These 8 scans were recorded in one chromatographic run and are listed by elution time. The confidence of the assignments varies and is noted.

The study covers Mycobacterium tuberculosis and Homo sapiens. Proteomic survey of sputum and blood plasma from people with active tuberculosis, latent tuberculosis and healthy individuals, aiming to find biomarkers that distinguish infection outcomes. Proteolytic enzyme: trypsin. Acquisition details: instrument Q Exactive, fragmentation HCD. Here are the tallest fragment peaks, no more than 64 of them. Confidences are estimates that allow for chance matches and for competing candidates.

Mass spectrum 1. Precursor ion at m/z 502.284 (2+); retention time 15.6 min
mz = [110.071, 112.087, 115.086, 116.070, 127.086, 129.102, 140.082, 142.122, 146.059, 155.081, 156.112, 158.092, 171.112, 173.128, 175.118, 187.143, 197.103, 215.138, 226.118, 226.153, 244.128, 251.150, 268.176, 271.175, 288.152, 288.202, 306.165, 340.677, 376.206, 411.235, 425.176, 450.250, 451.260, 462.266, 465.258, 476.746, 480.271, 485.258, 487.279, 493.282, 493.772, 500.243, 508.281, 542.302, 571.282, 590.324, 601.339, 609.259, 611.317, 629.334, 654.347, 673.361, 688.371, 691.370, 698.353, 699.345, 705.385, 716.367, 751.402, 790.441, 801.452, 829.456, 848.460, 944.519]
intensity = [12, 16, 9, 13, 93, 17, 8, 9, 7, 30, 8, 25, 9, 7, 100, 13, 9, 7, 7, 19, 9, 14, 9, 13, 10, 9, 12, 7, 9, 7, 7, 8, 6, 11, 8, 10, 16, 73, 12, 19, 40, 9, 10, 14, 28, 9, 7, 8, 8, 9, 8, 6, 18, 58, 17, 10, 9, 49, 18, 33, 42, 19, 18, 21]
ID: [Carbamidomethyl]-RGALSSSLR
Estimated confidence: toss-up
Other candidates: none in contention
Observed mass: 1002.553 Da
Identified fragments:
imm. R-NH3	112.087
y1-NH3	158.092
y1	175.118
y2-NH3	271.175
y2	288.202
b6-H2O++	306.165
y4	462.266
p-H2O++	493.282
p-NH3++	493.772
b5	542.302
a6	601.339
b6	629.334
a7	688.371
b7-H2O	698.353
b7-NH3	699.345
b7	716.367
y8	790.441
a8	801.452
b8	829.456

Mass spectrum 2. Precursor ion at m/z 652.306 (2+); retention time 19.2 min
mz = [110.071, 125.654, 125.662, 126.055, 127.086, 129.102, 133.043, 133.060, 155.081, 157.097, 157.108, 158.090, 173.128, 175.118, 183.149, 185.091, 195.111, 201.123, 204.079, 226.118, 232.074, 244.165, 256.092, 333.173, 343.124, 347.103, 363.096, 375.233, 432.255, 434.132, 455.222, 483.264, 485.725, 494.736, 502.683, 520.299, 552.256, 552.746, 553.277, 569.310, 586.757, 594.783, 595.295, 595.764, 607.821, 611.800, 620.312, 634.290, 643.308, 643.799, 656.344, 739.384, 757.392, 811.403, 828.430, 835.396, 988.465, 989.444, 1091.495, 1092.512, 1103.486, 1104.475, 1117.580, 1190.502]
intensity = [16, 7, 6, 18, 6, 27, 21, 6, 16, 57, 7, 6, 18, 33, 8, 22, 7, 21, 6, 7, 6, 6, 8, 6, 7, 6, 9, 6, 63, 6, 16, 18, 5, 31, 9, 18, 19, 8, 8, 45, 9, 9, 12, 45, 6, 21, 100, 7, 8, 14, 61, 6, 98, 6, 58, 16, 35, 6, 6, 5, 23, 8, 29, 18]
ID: LSDC[Carbamidomethyl]ATSHGSLR
Estimated confidence: near certain
Other candidates: none in contention
Formula: C51H86N18O20S | Organism: Homo sapiens | Observed mass: 1302.597 Da
Identified fragments:
imm. H	110.071
imm. C(cam)	133.043
y1-H2O	157.108
y1-NH3	158.090
a2	173.128
y1	175.118
b2	201.123
int C[Carbamidomethyl]A-CO	204.079
int C[Carbamidomethyl]A	232.074
int DC[Carbamidomethyl]A	347.103
int SDC[Carbamidomethyl]	363.096
y3	375.233
y4	432.255
int SDC[Carbamidomethyl]A	434.132
y9-H2O++	485.725
y9++	494.736
y5	569.310
y11-H2O++	586.757
y11++	595.764
p-H2O++	643.308
p-NH3++	643.799
y6	656.344
y7-H2O	739.384
y7	757.392
y8-NH3	811.403
y8	828.430
y9	988.465
y10	1103.486
y11	1190.502

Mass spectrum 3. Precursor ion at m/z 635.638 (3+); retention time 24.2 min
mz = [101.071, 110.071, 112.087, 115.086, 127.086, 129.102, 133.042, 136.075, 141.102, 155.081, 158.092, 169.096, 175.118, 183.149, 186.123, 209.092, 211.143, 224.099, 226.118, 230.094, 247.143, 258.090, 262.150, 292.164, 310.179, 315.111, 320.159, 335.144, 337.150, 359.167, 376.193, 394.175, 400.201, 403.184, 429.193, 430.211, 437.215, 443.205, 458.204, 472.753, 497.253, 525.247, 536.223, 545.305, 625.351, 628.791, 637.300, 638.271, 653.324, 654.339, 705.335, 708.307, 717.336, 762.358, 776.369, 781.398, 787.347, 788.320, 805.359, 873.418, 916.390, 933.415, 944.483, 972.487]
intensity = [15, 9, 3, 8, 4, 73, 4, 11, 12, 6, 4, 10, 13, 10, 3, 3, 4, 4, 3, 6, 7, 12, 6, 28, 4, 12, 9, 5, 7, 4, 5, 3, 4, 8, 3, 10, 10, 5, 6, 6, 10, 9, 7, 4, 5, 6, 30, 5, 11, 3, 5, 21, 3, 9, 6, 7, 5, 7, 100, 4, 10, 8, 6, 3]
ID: [Carbamidomethyl]-VYKPC[Carbamidomethyl]GPIQPATC[Carbamidomethyl]NSR
Estimated confidence: likely
Other candidates: none in contention
Observed mass: 1903.892 Da
Identified fragments:
imm. Q	101.071
imm. R-NH3	112.087
int GP-CO	127.086
a1	129.102
imm. C(cam)	133.042
imm. Y	136.075
int PA-CO	141.102
int GP	155.081
y1-NH3	158.092
int PA	169.096
y1	175.118
int PI-CO	183.149
int PI	211.143
int QP	226.118
int PC[Carbamidomethyl]-CO	230.094
int PC[Carbamidomethyl]	258.090
y2	262.150
a2	292.164
int PC[Carbamidomethyl]G	315.111
b2	320.159
y3-NH3	359.167
y3	376.193
y7-H2O++	394.175
y7++	403.184
b7++	430.211
int KPC[Carbamidomethyl]G	443.205
y8-H2O++	458.204
int PC[Carbamidomethyl]GPI	525.247
y4	536.223
b4	545.305
b5	705.335
y6	708.307
b6	762.358
y7-H2O	787.347
y7	805.359
y8-NH3	916.390
y8	933.415
b8	972.487

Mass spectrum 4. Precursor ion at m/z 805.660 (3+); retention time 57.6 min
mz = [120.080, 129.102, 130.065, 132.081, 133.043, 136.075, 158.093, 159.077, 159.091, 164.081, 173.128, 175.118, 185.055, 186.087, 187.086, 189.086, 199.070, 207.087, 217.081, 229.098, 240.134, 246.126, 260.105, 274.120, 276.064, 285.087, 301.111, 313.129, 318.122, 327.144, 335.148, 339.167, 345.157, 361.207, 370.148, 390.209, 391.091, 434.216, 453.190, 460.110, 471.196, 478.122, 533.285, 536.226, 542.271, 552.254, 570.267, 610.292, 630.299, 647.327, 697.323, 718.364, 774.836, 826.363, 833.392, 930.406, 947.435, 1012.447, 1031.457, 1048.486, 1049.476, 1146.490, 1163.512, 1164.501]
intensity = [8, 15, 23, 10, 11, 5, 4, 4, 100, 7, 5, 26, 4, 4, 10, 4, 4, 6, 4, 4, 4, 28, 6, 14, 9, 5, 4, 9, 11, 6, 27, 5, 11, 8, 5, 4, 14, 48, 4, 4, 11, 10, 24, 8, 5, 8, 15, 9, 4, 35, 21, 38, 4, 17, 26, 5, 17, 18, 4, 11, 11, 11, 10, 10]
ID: GSWGTVC[Carbamidomethyl]DDSWDTNDANVVC[Carbamidomethyl]R via the M+1 peak
Estimated confidence: very likely
Other candidates: none in contention
Formula: C98H144N30O38S2 | Organism: Homo sapiens | Observed mass: 2413.958 Da (M+1 peak)
Identified fragments:
imm. C(cam)	133.043
y1-NH3	158.093
int GT	159.077
imm. W	159.091
y1	175.118
int AN	186.087
int DT-CO	189.086
int DT-H2O	199.070
int DT	217.081
int VC[Carbamidomethyl]	260.105
int SW	274.120
int C[Carbamidomethyl]D	276.064
int NDA	301.111
b3-H2O	313.129
y2-NH3	318.122
int WGT-H2O	327.144
y2	335.148
int WGT	345.157
b4-H2O	370.148
int C[Carbamidomethyl]DD	391.091
y3	434.216
b5-H2O	471.196
int C[Carbamidomethyl]DDS	478.122
y4	533.285
b6-H2O	570.267
y5-NH3	630.299
y5	647.327
y6	718.364
y7	833.392
y8-NH3	930.406
y8	947.435
y9-NH3	1031.457
y9	1048.486
y10-NH3	1146.490
y10	1163.512

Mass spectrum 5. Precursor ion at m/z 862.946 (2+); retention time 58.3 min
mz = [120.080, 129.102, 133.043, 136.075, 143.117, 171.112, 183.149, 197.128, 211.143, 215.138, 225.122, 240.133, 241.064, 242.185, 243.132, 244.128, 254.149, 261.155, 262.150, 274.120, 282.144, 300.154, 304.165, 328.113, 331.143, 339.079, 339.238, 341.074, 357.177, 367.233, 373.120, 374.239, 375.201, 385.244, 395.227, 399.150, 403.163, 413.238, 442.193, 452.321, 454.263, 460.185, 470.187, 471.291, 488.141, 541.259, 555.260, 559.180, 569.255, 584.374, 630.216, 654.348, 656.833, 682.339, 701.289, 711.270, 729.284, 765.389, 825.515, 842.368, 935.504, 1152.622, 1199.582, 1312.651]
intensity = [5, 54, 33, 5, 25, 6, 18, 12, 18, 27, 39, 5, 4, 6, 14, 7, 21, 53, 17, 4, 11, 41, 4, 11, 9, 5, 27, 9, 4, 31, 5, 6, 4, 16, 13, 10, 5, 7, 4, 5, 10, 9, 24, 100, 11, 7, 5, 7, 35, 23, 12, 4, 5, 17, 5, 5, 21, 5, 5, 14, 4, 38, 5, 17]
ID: ELGIC[Carbamidomethyl]PDDAAVIPIKN
Estimated confidence: near certain
Other candidates: none in contention
Formula: C75H125N19O25S | Organism: Homo sapiens | Observed mass: 1723.877 Da
Identified fragments:
imm. C(cam)	133.043
int LG-CO	143.117
int LG	171.112
int IP-CO	183.149
int IP	211.143
a2	215.138
b2-H2O	225.122
int IK	242.185
b2	243.132
y2-NH3	244.128
y2	261.155
int IC[Carbamidomethyl]	274.120
b3-H2O	282.144
b3	300.154
int PDD	328.113
int GIC[Carbamidomethyl]	331.143
int PIK	339.238
int DAAV	357.177
y3	374.239
a4	385.244
b4-H2O	395.227
int PDDA	399.150
b4	413.238
int IPIK	452.321
y4-NH3	454.263
int PDDAA	470.187
y4	471.291
int C[Carbamidomethyl]PDD	488.141
b5-H2O	555.260
int PDDAAV	569.255
y5	584.374
y12++	656.833
y8	825.515
y11	1152.622
y12	1312.651

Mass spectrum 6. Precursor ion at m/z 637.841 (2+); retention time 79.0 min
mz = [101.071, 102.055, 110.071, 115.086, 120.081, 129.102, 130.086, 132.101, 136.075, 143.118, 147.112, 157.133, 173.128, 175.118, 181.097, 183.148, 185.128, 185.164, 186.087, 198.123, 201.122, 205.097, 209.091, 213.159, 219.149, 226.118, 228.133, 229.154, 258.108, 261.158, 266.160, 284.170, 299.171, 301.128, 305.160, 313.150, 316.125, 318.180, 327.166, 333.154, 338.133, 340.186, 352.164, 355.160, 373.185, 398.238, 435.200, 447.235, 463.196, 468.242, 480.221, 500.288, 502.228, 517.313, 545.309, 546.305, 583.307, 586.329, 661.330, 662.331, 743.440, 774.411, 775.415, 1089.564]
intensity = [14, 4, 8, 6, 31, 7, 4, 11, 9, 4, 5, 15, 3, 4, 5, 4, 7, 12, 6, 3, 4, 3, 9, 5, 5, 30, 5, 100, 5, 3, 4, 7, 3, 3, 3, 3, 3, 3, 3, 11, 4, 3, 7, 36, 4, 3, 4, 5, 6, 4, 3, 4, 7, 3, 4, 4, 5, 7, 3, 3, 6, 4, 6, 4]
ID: DLAISINFWVP
Estimated confidence: toss-up
Other candidates: none in contention
Observed mass: 1273.667 Da
Identified fragments:
imm. F	120.081
a2	201.122
y5	662.331
y6	775.415

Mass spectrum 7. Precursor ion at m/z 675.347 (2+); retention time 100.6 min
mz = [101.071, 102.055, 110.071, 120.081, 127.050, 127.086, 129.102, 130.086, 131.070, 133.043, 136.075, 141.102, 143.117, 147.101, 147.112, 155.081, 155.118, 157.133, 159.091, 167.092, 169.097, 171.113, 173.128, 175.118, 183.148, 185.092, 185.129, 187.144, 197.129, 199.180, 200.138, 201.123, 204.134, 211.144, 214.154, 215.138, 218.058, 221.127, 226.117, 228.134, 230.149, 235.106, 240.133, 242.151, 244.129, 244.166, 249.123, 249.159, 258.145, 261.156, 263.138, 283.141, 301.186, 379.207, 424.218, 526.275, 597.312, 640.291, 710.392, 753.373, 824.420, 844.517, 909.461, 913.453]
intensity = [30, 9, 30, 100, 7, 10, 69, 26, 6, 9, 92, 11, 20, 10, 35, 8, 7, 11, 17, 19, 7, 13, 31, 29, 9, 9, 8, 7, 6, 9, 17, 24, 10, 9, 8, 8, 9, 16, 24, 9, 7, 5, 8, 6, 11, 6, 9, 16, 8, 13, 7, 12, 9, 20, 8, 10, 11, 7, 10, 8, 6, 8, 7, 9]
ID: ALH[Carbamidomethyl]FAISEYNK
Estimated confidence: toss-up
Other candidates: [Carbamidomethyl]-ALHFAISEYNK (long shot)
The peaks do not settle the modification site.
Observed mass: 1348.679 Da
Identified fragments, taking the likeliest candidate:
imm. E	102.055
imm. H	110.071
imm. F	120.081
y1-H2O	129.102
y1-NH3	130.086
imm. Y	136.075
y1	147.112
a2	157.133
int IS-CO	173.128
b2	185.129
int IS	201.123
y2-NH3	244.129
y2	261.156
b3	379.207
y3	424.218
b4	526.275
b5	597.312
y5	640.291
b6	710.392
y6	753.373
y7	824.420

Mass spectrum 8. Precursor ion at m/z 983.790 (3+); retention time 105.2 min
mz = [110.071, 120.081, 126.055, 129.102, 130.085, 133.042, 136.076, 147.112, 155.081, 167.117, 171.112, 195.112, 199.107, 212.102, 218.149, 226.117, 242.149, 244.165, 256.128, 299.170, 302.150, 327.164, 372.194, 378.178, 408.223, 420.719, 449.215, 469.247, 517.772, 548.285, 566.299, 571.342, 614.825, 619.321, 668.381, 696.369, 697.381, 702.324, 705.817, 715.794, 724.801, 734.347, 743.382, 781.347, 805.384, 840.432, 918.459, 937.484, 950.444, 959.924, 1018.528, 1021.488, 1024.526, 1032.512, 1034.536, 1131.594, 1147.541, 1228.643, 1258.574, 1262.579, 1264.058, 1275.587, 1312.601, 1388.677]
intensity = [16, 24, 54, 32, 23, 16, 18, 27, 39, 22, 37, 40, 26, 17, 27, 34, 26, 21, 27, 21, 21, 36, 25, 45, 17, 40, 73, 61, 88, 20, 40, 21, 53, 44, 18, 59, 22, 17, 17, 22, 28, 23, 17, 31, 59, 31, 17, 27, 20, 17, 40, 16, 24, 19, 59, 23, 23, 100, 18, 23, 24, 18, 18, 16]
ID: no peptide assigned
Observed mass: 2948.348 Da